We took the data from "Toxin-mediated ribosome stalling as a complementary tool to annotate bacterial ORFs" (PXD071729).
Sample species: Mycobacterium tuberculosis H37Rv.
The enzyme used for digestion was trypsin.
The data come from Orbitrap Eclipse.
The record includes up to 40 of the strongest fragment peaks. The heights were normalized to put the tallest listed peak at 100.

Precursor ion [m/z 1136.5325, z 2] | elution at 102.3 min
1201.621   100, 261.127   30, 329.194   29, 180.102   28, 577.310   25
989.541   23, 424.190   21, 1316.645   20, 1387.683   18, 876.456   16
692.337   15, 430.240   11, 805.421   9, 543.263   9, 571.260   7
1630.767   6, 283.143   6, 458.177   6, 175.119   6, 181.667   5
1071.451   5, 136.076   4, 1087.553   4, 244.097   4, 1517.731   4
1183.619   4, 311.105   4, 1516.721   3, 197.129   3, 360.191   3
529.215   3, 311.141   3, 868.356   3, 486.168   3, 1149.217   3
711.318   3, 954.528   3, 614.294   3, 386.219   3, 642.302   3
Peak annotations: {"175.119": "y1", "329.194": "y3", "430.240": "y4", "577.310": "y5", "692.337": "y6", "805.421": "y7", "876.456": "y8", "989.541": "y9", "1201.621": "y11", "1316.645": "y12", "1387.683": "y13", "1516.721": "y14", "1630.767": "y15", "261.127": "b2", "424.190": "b3", "571.260": "b4", "642.302": "b5", "1071.451": "b9", "1087.553": "y10-NH3", "1183.619": "y11-H2O", "197.129": "b2-CH4SO", "360.191": "b3-CH4SO", "868.356": "b7-NH3", "543.263": "a4", "283.143": "int YF-CO", "311.105": "int M(ox)Y", "311.141": "int YF", "458.177": "int M(ox)YF", "529.215": "int M(ox)YFA", "136.076": "Imm-Y", "1517.731": "y14 iso1"}
Hits: {"LM(ox)YFANEADPDLALDFTPGR": "secure, 99%"}
Mods: oxidation on M2 | Chemical formula: C102H150N24O33S | Mass error: -0.6 ppm | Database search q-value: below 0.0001 | From protein: DNA ADP-ribosyl glycohydrolase (darG, O53605) | Measured neutral mass: 2271.050 Da